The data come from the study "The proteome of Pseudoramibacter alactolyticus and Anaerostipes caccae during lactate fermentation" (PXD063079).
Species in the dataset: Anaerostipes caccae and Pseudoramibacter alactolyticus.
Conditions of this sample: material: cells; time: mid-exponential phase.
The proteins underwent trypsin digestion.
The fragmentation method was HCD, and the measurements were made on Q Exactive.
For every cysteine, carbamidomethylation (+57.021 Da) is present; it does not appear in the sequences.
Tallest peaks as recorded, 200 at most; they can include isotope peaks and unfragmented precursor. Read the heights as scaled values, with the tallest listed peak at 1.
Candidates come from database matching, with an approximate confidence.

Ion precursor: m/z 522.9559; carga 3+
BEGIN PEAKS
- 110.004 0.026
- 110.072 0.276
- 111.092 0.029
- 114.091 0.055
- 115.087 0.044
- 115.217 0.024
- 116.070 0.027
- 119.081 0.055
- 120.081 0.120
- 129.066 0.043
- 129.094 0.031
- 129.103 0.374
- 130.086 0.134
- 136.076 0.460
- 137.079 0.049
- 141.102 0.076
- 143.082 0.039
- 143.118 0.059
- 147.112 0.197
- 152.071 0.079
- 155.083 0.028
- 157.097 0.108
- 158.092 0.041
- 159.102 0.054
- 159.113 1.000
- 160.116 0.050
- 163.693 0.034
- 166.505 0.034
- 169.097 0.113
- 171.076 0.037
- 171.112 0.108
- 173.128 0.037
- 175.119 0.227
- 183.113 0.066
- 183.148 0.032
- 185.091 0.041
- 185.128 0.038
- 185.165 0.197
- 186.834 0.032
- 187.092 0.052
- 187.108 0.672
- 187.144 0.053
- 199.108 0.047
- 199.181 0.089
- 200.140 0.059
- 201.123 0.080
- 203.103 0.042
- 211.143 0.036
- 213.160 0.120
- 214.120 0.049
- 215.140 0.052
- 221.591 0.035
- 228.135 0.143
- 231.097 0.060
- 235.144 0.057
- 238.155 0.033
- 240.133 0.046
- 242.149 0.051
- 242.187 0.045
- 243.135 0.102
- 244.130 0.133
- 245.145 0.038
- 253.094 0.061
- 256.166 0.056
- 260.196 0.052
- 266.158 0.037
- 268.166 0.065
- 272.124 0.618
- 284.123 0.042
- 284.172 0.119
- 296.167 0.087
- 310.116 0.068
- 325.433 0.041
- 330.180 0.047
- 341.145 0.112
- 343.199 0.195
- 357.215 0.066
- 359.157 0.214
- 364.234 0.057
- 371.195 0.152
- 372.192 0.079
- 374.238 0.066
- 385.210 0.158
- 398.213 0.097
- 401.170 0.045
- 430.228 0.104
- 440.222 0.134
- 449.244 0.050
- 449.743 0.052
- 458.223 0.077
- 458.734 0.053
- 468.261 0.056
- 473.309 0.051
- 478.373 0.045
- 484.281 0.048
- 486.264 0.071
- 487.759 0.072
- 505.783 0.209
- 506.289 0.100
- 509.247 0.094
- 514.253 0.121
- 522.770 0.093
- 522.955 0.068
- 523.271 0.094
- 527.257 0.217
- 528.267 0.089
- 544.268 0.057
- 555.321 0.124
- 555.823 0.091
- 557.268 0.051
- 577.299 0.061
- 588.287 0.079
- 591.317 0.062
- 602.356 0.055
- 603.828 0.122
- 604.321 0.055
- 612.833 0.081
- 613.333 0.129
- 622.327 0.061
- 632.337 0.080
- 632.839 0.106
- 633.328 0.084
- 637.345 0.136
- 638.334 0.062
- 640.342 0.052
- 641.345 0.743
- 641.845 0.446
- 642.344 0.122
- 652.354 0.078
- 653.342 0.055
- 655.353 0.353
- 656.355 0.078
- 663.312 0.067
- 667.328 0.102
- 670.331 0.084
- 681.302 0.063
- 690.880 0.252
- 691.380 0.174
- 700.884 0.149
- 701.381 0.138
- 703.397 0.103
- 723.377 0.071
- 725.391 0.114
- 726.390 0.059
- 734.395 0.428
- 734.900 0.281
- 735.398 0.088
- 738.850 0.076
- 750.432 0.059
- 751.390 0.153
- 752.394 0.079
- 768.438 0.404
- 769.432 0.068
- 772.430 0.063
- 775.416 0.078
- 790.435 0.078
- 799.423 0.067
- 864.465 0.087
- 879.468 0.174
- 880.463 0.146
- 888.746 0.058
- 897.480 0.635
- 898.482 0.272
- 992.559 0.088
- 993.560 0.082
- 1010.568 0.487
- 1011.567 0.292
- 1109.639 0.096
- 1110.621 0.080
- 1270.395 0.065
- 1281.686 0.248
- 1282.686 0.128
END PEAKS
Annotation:
- 159.113: a2
- 641.345: y11++
- 187.108: b2
- 897.480: y7
- 272.124: int(VGD)
- 1010.568: y8
- 641.845: y11++ iso1
- 734.395: y13++
- 768.438: y6
- 129.103: y1-H2O
- 655.353: y5
- 1011.567: y8 iso1
- 734.900: y13++ iso1
- 110.072: Imm-H
- 898.482: y7 iso1
- 690.880: y12++
- 1281.686: y11
- 527.257: y4
- 359.157: int(SVGD)
- 505.783: y8++
- 185.165: int(VI-CO)
- 147.112: y1
- 343.199: b4
- 691.380: y12++ iso1
- 879.468: y7-H2O
- 385.210: int(GDVI)
- 371.195: int(VGDV)
- 637.345: y5-H2O
- 130.086: y1-NH3
- 244.130: int(SVG)
- 1282.686: y11 iso1
- 555.321: y9++
- 642.344: y11++ iso2
- 603.828: y10-H2O++
- 213.160: int(VI)
- 284.172: y2
- 725.391: y13-H2O++
- 169.097: b2-H2O
- 157.097: int(VG)
- 632.839: y11-H2O++ iso1
- 430.228: a5
- 243.135: int(IE)
- 506.289: y8++ iso1
- 398.213: y3
- 1109.639: y9
- 509.247: y4-H2O
- 555.823: y9++ iso1
- 992.559: y8-H2O
- 735.398: y13++ iso2
- 993.560: y8-H2O iso1
- 612.833: y10++
- 632.337: y11-H2O++
- 656.355: y5 iso1
- 458.223: b5
- 522.955: p+++
- 799.423: b8
- 268.166: b3-H2O
- 638.334: y5-NH3
- 750.432: y6-H2O
- 604.321: y10-NH3++
- 449.743: y7++ iso1
- 215.140: int(IE-CO)
- 449.244: y7++
- 160.116: a2 iso1
- 242.187: int(IK)
Rank 1: VSVGDVIEIKENHK
P(correct): 0.99
PTMs: none
Monoisotopic mass: 1565.8413 Da
Error: +2.9 ppm
Intensity explained: 64%
Backbone bonds with an ion: 13 of 13
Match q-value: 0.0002
Protein: Small ribosomal subunit protein uS4 (rpsD, B0MGW3)
Position in protein: 128-141
Organism: Anaerostipes caccae
Measured neutral mass: 1565.846 Da
Residues whose order the peaks leave open: none